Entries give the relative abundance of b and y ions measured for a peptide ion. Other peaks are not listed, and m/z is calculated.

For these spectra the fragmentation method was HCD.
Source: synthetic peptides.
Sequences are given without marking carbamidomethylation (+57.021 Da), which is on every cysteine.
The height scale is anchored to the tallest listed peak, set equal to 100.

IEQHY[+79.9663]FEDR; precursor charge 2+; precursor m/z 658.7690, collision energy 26
	175.119  91 y1+
	243.134  31 b2+
	290.146  52 y2+
	371.193  27 b3+
	419.188  8 y3+
	473.676  67 y6++
	508.251  24 b4+
	537.706  67 y7++
	566.257  31 y4+
	602.227  92 y8++
	751.281  24 b5+
	809.287  81 y5+
	898.349  10 b6+
	946.345  100 y6+
	1027.392  46 b7+
	1074.404  9 y7+
	1142.419  60 b8+

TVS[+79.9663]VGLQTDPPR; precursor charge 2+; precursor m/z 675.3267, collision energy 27
	175.119  5 y1+
	201.123  16 b2+
	272.172  2 y2+
	368.122  6 b3+
	369.224  100 y3+
	413.725  2 y7++
	484.251  7 y4+
	585.299  14 y5+
	713.358  20 y6+
	826.442  9 y7+
	883.463  76 y8+
	981.429  4 b9+
	982.532  8 y9+
	1149.530  18 y10+

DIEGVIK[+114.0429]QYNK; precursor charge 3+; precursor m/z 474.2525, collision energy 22
	147.113  6 y1+
	229.118  28 b2+
	261.156  19 y2+
	358.161  6 b3+
	397.711  8 y5++
	415.182  3 b4+
	424.219  5 y3+
	454.253  19 y6++
	503.788  4 y7++
	514.251  8 b5+
	532.298  29 y8++
	552.278  14 y4+
	596.820  100 y9++
	627.335  2 b6+
	653.362  4 y10++
	794.416  19 y5+
	907.500  8 y6+

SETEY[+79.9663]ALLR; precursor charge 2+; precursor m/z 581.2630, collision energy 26
	175.119  13 y1+
	217.082  53 b2+
	288.203  13 y2+
	318.130  10 b3+
	401.287  7 y3+
	422.702  4 y6++
	447.172  2 b4+
	472.324  15 y4+
	473.226  100 y7++
	537.747  2 y8++
	690.202  2 b5+
	715.354  46 y5+
	761.239  2 b6+
	844.396  34 y6+
	874.323  2 b7+
	945.444  90 y7+
	987.407  1 b8+

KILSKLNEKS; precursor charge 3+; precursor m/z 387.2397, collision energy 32
	106.050  50 y1+
	234.145  60 y2+
	242.186  15 b2+
	355.270  10 b3+
	359.708  25 y6++
	363.187  20 y3+
	403.224  30 y7++
	442.302  35 b4+
	459.766  50 y8++
	477.230  60 y4+
	516.308  20 y9++
	570.397  10 b5+
	590.314  60 y5+
	718.409  45 y6+
	805.441  100 y7+
	918.525  25 y8+

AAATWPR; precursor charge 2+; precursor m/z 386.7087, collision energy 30
	143.081  66 b2+
	175.119  47 y1+
	214.119  7 b3+
	272.172  97 y2+
	280.153  5 y4++
	315.166  5 b4+
	458.251  42 y3+
	559.299  61 y4+
	630.336  100 y5+
	701.373  20 y6+

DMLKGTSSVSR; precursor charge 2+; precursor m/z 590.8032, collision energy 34
	175.119  10 y1+
	247.075  42 b2+
	262.151  3 y2+
	360.159  5 b3+
	361.219  1 y3+
	411.227  40 y8++
	448.251  4 y4+
	467.769  17 y9++
	533.290  7 y10++
	535.283  9 y5+
	545.275  3 b5+
	636.331  12 y6+
	693.353  100 y7+
	821.448  37 y8+
	934.532  9 y9+

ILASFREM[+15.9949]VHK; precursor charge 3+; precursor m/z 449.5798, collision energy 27
	147.113  4 y1+
	227.175  11 b2+
	284.172  4 y2+
	481.747  1 y7++
	525.263  9 y8++
	530.276  3 y4+
	560.782  100 y9++
	617.324  48 y10++

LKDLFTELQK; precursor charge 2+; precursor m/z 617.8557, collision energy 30
	147.113  11 y1+
	242.186  22 b2+
	275.171  8 y2+
	357.213  18 b3+
	388.255  10 y3+
	470.297  5 b4+
	517.298  6 y4+
	561.314  44 y9++
	617.366  12 b5+
	618.346  69 y5+
	765.414  28 y6+
	847.456  7 b7+
	878.498  23 y7+
	960.540  4 b8+
	993.525  100 y8+
	1088.599  5 b9+
	1121.620  4 y9+

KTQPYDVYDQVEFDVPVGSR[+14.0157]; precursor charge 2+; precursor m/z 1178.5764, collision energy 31
	189.135  6 y1+
	333.188  5 y3+
	358.208  33 b3+
	529.309  98 y5+
	618.325  5 b5+
	628.378  100 y6+
	733.352  37 b6+
	743.405  16 y7+
	832.420  26 b7+
	890.473  41 y8+
	995.483  8 b8+
	999.976  32 y17++
	1019.516  41 y9+
	1110.510  32 b9+
	1118.584  28 y10+
	1246.643  49 y11+
	1337.637  7 b11+
	1361.670  38 y12+
	1524.733  60 y13+
	1623.801  33 y14+
	1728.775  13 b14+
	1738.828  13 y15+
	1998.944  22 y17+

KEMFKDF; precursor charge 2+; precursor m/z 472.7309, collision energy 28
	166.086  64 y1+
	258.145  26 b2+
	281.113  55 y2+
	389.185  19 b3+
	390.191  64 b6++
	409.208  55 y3+
	536.254  39 b4+
	556.277  48 y4+
	664.349  48 b5+
	687.317  90 y5+
	779.376  23 b6+
	816.360  100 y6+

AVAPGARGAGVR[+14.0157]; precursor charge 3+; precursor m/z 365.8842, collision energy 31
	171.113  30 b2+
	189.135  17 y1+
	242.150  2 b3+
	315.196  1 y6++
	345.224  2 y3+
	350.714  2 y7++
	379.225  34 y8++
	416.262  1 y4+
	427.751  76 y9++
	454.259  10 b11++
	463.270  100 y10++
	473.283  10 y5+
	512.804  9 y11++

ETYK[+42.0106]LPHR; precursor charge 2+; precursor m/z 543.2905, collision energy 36
	175.119  40 y1+
	231.098  5 b2+
	312.178  8 y2+
	409.231  100 y3+
	428.245  3 y6++
	522.315  49 y4+
	692.420  35 y5+
	855.484  26 y6+
	956.531  3 y7+